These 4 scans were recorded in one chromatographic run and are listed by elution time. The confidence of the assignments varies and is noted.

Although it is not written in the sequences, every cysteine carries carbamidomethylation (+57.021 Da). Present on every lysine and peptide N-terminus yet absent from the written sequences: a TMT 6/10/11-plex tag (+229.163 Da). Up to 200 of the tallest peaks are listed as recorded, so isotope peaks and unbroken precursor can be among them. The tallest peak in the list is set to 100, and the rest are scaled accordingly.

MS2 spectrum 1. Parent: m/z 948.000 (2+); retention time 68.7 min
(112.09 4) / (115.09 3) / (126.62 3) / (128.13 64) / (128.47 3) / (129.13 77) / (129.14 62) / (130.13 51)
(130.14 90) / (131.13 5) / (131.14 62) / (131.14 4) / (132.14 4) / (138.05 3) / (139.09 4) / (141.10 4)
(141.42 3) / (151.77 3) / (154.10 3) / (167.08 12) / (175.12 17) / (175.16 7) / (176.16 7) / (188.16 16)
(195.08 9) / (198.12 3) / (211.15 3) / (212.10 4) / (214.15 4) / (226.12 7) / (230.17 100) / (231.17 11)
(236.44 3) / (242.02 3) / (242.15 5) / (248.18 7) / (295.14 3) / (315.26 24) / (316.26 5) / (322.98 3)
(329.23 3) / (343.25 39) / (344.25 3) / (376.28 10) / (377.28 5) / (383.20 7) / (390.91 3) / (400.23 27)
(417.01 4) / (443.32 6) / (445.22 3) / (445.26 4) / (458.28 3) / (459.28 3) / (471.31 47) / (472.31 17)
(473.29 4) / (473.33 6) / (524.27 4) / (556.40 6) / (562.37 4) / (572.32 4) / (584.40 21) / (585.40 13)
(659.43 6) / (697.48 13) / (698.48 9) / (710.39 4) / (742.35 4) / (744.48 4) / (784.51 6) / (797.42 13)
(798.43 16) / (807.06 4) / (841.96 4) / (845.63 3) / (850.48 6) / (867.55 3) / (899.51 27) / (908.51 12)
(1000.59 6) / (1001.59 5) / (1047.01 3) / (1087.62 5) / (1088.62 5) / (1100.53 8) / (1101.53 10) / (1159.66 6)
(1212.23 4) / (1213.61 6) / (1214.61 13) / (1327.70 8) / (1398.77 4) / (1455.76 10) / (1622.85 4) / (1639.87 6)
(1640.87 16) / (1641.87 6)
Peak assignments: {"112.09": "Imm-R-NH3", "128.13": "reporter ion", "129.13": "reporter ion", "129.14": "reporter ion", "130.13": "reporter ion", "130.14": "reporter ion", "131.13": "reporter ion", "131.14": "reporter ion", "131.14": "reporter ion", "132.14": "reporter ion 13C", "175.12": "y1", "230.17": "tag ion", "231.17": "tag ion 13C", "242.15": "int AVA", "315.26": "a1", "316.26": "a1 13C", "343.25": "b1", "344.25": "b1 13C", "383.20": "y3-NH3", "400.23": "y3", "443.32": "a2", "471.31": "b2", "472.31": "b2 13C", "556.40": "a3", "584.40": "b3", "585.40": "b3 13C", "697.48": "b4", "698.48": "b4 13C", "710.39": "y7-H3PO4", "784.51": "b5", "797.42": "y8-H3PO4", "867.55": "b6-H2O", "1000.59": "b7", "1001.59": "b7 13C", "1087.62": "b8", "1088.62": "b8 13C", "1100.53": "y11-H3PO4", "1101.53": "y11-H3PO4 13C", "1213.61": "y12-H3PO4"}
Top hit: IQIISTDSAVAS[+79.9663]PQR (very high, 99%)
Modified residues: phosphorylation on S12
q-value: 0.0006
Residues whose order the peaks leave open: T6-D7, A9-S12, P13-Q14

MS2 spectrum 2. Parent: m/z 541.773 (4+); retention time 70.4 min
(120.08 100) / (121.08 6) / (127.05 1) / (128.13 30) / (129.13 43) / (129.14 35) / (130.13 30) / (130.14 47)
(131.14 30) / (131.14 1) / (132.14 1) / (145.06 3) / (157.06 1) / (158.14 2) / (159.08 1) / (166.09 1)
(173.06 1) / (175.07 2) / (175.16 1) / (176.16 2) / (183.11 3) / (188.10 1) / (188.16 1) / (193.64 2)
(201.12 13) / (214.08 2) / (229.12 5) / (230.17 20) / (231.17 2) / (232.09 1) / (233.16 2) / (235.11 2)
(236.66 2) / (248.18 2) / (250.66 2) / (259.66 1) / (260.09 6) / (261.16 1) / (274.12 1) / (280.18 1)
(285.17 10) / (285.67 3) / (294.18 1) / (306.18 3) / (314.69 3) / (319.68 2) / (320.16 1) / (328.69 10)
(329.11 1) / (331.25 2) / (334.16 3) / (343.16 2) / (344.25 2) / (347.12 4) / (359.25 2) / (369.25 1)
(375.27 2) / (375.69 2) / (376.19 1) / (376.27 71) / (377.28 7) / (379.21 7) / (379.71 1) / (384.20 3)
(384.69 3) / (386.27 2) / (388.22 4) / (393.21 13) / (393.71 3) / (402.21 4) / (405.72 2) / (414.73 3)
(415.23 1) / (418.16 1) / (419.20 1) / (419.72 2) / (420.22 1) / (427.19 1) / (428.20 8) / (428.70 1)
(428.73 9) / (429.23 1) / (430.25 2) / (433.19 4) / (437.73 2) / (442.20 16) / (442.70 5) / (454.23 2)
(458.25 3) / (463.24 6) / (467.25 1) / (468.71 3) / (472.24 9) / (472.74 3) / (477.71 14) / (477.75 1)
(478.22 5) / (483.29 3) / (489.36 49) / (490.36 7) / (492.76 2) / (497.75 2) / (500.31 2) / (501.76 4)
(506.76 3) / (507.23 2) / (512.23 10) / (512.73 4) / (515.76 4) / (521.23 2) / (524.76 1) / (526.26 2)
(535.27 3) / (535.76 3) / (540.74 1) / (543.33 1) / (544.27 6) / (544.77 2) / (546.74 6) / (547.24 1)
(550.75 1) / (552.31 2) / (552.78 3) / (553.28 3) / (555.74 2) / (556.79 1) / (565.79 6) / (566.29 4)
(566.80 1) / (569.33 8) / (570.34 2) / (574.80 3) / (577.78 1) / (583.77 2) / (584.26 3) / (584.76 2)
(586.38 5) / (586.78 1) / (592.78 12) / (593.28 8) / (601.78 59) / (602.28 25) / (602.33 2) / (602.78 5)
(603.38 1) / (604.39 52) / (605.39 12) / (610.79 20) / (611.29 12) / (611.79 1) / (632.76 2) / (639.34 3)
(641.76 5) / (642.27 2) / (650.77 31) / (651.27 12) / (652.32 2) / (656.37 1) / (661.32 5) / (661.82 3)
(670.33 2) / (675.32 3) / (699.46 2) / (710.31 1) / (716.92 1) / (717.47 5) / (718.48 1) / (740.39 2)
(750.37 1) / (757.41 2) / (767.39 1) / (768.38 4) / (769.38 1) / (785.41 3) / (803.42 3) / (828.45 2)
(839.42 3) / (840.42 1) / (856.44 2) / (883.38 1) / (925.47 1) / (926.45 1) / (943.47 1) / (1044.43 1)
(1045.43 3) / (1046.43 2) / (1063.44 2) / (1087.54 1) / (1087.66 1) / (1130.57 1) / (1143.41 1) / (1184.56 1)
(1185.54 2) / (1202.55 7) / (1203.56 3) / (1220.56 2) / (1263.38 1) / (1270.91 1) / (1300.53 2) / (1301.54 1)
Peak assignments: {"120.08": "Imm-F", "121.08": "Imm-F 13C", "127.05": "int SG-H2O", "128.13": "reporter ion", "129.13": "reporter ion", "129.14": "reporter ion", "130.13": "reporter ion", "130.14": "reporter ion", "131.14": "reporter ion", "131.14": "reporter ion", "132.14": "reporter ion 13C", "145.06": "int SG", "157.06": "int SS-H2O", "159.08": "int AS", "173.06": "int GD", "175.07": "int SS", "193.64": "b1(2+)", "201.12": "int LD-CO", "214.08": "int SSG-H2O", "229.12": "int LD", "230.17": "tag ion", "231.17": "tag ion 13C", "232.09": "int SSG", "233.16": "int FL-CO", "250.66": "b2(2+)", "260.09": "int SGD", "261.16": "int FL", "285.17": "b3-H3PO4(2+)", "285.67": "b3-H3PO4(2+) 13C", "328.69": "b4-H3PO4(2+)", "334.16": "b3(2+)", "347.12": "int SSGD", "359.25": "y1-NH3", "376.19": "int DFL", "376.27": "y1", "377.28": "y1 13C", "386.27": "b1", "393.21": "b5-H3PO4(2+)", "393.71": "b5-H3PO4(2+) 13C", "428.73": "b6-H3PO4(2+)", "429.23": "b6-H3PO4(2+) 13C", "433.19": "b5-H2O(2+)", "442.20": "b5(2+)", "442.70": "b5(2+) 13C", "468.71": "b6-H2O(2+)", "472.24": "b7-H3PO4(2+)", "472.74": "b7-H3PO4(2+) 13C", "477.71": "b6(2+)", "478.22": "b6(2+) 13C", "483.29": "b2-NH3", "489.36": "y2", "490.36": "y2 13C", "500.31": "b2", "512.23": "b7-H2O(2+)", "512.73": "b7-H2O(2+) 13C", "515.76": "b8-H3PO4(2+)", "521.23": "b7(2+)", "544.27": "b9-H3PO4(2+)", "544.77": "b9-H3PO4(2+) 13C", "555.74": "b8-H2O(2+)", "569.33": "b3-H3PO4", "570.34": "b3-H3PO4 13C", "586.38": "y3-H2O", "601.78": "b10-H3PO4(2+)", "602.28": "b10-H3PO4(2+) 13C", "602.78": "b10-H3PO4(2+) 13C2", "604.39": "y3", "605.39": "y3 13C", "641.76": "b10-H2O(2+)", "642.27": "b10-H2O(2+) 13C", "650.77": "b10(2+)", "651.27": "b10(2+) 13C", "656.37": "b4-H3PO4", "675.32": "b11-H3PO4(2+)", "699.46": "y4-H2O", "717.47": "y4", "718.48": "y4 13C", "785.41": "b5-H3PO4", "856.44": "b6-H3PO4", "883.38": "b5", "943.47": "b7-H3PO4", "1087.54": "b9-H3PO4", "1202.55": "b10-H3PO4", "1203.56": "b10-H3PO4 13C", "1300.53": "b10", "1301.54": "b10 13C"}
Top hit: RNS[+79.9663]SEASSGDFLDLK (very high, 98%)
Modified residues: phosphorylation on S3
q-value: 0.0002
Residues whose order the peaks leave open: S4-E5, S8-D10

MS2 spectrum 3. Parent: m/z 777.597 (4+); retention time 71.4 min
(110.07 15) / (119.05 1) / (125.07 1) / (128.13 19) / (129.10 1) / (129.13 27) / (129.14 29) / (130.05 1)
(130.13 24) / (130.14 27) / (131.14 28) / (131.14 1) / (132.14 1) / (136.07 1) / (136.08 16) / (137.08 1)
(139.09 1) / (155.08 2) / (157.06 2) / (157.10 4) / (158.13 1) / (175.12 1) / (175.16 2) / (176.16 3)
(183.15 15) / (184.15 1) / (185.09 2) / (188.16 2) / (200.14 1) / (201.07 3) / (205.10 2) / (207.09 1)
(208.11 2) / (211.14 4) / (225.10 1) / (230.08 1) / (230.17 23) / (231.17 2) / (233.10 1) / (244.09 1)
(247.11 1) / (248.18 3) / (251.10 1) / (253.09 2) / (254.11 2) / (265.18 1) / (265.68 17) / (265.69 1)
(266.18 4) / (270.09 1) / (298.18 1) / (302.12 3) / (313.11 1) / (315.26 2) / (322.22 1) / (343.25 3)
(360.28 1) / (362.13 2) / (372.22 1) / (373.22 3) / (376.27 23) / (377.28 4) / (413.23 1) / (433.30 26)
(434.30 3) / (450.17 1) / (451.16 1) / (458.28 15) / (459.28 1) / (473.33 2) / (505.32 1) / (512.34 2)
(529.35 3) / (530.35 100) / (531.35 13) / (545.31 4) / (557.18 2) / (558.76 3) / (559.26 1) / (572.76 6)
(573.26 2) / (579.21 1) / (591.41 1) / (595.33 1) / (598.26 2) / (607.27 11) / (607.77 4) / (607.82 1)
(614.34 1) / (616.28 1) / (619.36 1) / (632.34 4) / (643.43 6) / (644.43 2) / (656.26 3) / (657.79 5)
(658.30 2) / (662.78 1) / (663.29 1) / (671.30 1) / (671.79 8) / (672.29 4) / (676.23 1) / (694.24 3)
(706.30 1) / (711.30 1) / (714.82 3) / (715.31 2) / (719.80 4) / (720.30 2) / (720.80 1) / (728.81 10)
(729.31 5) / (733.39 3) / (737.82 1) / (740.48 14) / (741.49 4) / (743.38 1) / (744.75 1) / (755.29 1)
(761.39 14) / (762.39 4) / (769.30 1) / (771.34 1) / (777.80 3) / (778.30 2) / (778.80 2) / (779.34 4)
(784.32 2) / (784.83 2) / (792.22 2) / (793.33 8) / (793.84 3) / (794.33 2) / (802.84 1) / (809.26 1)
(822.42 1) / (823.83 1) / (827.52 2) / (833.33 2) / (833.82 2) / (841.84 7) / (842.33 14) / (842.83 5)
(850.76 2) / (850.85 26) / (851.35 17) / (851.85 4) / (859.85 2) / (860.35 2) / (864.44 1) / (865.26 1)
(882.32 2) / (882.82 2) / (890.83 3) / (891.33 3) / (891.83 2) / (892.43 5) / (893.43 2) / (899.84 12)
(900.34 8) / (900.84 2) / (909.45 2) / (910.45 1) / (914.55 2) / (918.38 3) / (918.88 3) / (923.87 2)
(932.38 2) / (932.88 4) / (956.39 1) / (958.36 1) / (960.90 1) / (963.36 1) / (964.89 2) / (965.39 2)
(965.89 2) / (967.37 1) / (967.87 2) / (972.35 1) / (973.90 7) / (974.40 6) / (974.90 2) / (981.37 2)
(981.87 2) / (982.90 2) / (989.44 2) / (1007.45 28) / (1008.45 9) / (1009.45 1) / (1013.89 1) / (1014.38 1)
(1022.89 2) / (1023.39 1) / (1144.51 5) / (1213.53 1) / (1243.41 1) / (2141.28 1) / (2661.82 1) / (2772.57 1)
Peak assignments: {"110.07": "Imm-H", "128.13": "reporter ion", "129.13": "reporter ion", "129.14": "reporter ion", "130.13": "reporter ion", "130.14": "reporter ion", "131.14": "reporter ion", "131.14": "reporter ion", "132.14": "reporter ion 13C", "136.08": "Imm-Y", "137.08": "Imm-Y 13C", "155.08": "int PG", "157.10": "int SP-CO", "183.15": "int PL-CO", "184.15": "int PL-CO 13C", "185.09": "int SP", "205.10": "int TM-CO", "211.14": "int PL", "225.10": "int DH-CO", "230.17": "tag ion", "231.17": "tag ion 13C", "233.10": "int TM", "244.09": "int EN", "253.09": "int DH", "265.68": "y3(2+)", "266.18": "y3(2+) 13C", "298.18": "int SPL", "315.26": "a1", "322.22": "y4(2+)", "343.25": "b1", "376.27": "y1", "377.28": "y1 13C", "433.30": "y2", "434.30": "y2 13C", "458.28": "b2", "459.28": "b2 13C", "512.34": "y3-H2O", "530.35": "y3", "531.35": "y3 13C", "545.31": "b3", "572.76": "b8(2+)", "573.26": "b8(2+) 13C", "607.27": "b9-H3PO4(2+)", "607.77": "b9-H3PO4(2+) 13C", "614.34": "b4-H2O", "632.34": "b4", "643.43": "y4", "644.43": "y4 13C", "656.26": "b9(2+)", "671.79": "b10-H3PO4(2+)", "672.29": "b10-H3PO4(2+) 13C", "728.81": "b11-H3PO4(2+)", "729.31": "b11-H3PO4(2+) 13C", "733.39": "a5", "740.48": "y5", "741.49": "y5 13C", "743.38": "b5-H2O", "761.39": "b5", "762.39": "b5 13C", "793.33": "b12-H3PO4(2+)", "793.84": "b12-H3PO4(2+) 13C", "794.33": "b12-H3PO4(2+) 13C2", "827.52": "y6", "850.85": "b13-H3PO4(2+)", "851.35": "b13-H3PO4(2+) 13C", "851.85": "b13-H3PO4(2+) 13C2", "890.83": "b13-H2O(2+)", "891.33": "b13-H2O(2+) 13C", "891.83": "b13-H2O(2+) 13C2", "892.43": "b6", "893.43": "b6 13C", "899.84": "b13(2+)", "900.34": "b13(2+) 13C", "900.84": "b13(2+) 13C2", "914.55": "y7", "932.38": "b14-H3PO4(2+)", "981.37": "b14(2+)", "981.87": "b14(2+) 13C", "982.90": "b15-H3PO4(2+)", "989.44": "b7-H2O", "1007.45": "b7", "1008.45": "b7 13C", "1009.45": "b7 13C2", "1022.89": "b15-H2O(2+)", "1023.39": "b15-H2O(2+) 13C", "1144.51": "b8", "1213.53": "b9-H3PO4"}
Top hit: LDSSEMDHS[+79.9663]ENEDYTMSSPLPGK (very high, 99%)
Modified residues: phosphorylation on S9
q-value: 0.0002
Residues whose order the peaks leave open: E10-D13, T15-M16

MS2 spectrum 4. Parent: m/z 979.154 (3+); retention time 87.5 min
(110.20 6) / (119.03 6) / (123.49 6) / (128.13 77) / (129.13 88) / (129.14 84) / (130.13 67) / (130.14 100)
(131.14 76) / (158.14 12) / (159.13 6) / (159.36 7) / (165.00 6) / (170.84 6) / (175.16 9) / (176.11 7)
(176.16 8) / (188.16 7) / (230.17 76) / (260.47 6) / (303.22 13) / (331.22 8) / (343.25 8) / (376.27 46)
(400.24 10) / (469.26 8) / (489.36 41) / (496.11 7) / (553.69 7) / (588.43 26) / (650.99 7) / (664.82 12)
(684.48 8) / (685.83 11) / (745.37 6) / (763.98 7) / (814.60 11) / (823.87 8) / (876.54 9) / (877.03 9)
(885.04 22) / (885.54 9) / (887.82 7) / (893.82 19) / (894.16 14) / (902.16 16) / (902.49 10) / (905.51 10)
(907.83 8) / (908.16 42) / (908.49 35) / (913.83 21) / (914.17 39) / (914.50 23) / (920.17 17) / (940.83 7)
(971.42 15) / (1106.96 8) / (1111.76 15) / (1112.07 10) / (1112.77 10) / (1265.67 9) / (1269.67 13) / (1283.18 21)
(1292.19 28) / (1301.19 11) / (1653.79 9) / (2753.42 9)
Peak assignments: {"128.13": "reporter ion", "129.13": "reporter ion", "129.14": "reporter ion", "130.13": "reporter ion", "130.14": "reporter ion", "131.14": "reporter ion", "230.17": "tag ion", "303.22": "a1", "331.22": "b1", "376.27": "y1", "400.24": "b2-H3PO4", "489.36": "y2", "588.43": "y3", "684.48": "y4-NH3", "814.60": "y5", "876.54": "y13-NH3(2+)", "877.03": "y13-NH3(2+) 13C", "885.04": "y13(2+)", "885.54": "y13(2+) 13C", "1111.76": "y8", "1112.77": "y8 13C"}
Top hit: TS[+79.9663]S[+79.9663]EEEDSRREEPSLLLVLK (moderate, 80%); else TS[+79.9663]SEEEDS[+79.9663]RREEPSLLLVLK (very low, 5%)
Positional isomers that this scan does not fully resolve.

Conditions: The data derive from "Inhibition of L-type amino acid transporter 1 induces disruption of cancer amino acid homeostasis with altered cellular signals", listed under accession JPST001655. Sample origin: Homo sapiens. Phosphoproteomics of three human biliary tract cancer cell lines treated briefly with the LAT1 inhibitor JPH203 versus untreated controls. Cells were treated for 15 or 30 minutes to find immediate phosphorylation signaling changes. Tryptic phosphopeptides enriched by Fe(III)-IMAC, TMT 10-plex labeled, mixed, high pH C18 fractionated; nano LC-MS/MS on Q Exactive, MS2-based TMT quantitation. Experimental condition: material: biliary tract cancer cells; strain: KKU-100; time: 30 min; extract: Fe(III)-IMAC phosphopeptide enrichment. Digestion enzyme: trypsin. MS instrument: Q Exactive.